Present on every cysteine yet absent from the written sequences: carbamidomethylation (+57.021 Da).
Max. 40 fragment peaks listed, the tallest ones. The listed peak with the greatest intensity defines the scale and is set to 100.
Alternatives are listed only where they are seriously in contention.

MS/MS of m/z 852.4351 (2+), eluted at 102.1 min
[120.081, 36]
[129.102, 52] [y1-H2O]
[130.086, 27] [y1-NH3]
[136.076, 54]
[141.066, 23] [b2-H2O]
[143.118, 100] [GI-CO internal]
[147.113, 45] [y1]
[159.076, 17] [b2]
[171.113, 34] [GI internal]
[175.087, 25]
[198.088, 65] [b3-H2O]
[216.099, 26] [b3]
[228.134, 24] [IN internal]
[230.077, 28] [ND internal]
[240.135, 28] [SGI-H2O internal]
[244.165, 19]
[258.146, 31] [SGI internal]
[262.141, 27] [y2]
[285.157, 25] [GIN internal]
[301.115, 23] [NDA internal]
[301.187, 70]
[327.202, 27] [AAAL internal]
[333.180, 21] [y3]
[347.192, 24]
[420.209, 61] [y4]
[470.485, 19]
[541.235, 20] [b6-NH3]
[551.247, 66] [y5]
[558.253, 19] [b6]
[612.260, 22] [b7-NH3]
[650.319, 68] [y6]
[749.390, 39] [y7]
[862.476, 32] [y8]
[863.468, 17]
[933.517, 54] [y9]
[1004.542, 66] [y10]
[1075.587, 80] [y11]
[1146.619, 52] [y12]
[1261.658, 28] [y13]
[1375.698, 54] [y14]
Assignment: ASGINDAAAALVVMSADK
Est. probability: 0.99
Other candidates: none
Molecular formula: C71H122N20O26S
Matched intensity: 83%
Bond coverage: 16 of 17
Precursor neutral mass: 1702.856 Da

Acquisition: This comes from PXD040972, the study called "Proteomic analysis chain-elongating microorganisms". Proteolytic enzyme: trypsin. How were the spectra acquired? On Q Exactive, using HCD.